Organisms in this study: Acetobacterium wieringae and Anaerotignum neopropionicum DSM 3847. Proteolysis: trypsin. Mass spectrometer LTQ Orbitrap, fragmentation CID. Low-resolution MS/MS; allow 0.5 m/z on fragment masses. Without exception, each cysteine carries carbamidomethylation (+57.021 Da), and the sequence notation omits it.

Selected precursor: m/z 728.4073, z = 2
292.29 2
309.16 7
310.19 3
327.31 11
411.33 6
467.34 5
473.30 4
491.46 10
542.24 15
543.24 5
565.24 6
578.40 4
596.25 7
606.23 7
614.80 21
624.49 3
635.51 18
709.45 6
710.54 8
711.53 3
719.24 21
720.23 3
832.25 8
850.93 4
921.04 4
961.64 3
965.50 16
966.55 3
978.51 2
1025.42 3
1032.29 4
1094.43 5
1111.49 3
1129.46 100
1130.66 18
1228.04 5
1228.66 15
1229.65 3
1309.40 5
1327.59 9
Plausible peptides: {"KVVPAELLDENTK": "very high"}
Modifications: none; Elemental formula: C64H110N16O22; Precursor mass error: +1.4 ppm; Bonds covered: 7 of 12; Source protein: S-adenosylmethionine synthase (metK, A0A136WBY3); Organism: Anaerotignum neopropionicum; Observed mass: 1454.800 Da; Residues the ladder does not order: A5-E6, L7-D9, N11-K13
Assigned peaks: 1129.46 -> y10; 614.80 -> y11++; 1130.66 -> y10 isotope; 965.50 -> b9; 1228.66 -> y11; 327.31 -> b3; 1327.59 -> y12; 832.25 -> y7; 309.16 -> b3-H2O; 709.45 -> a7; 565.24 -> y10++; 1094.43 -> b10; 467.34 -> a5; 1032.29 -> y9; 1229.65 -> y11 isotope; 1111.49 -> y10-H2O; 624.49 -> b6; 966.55 -> b9 isotope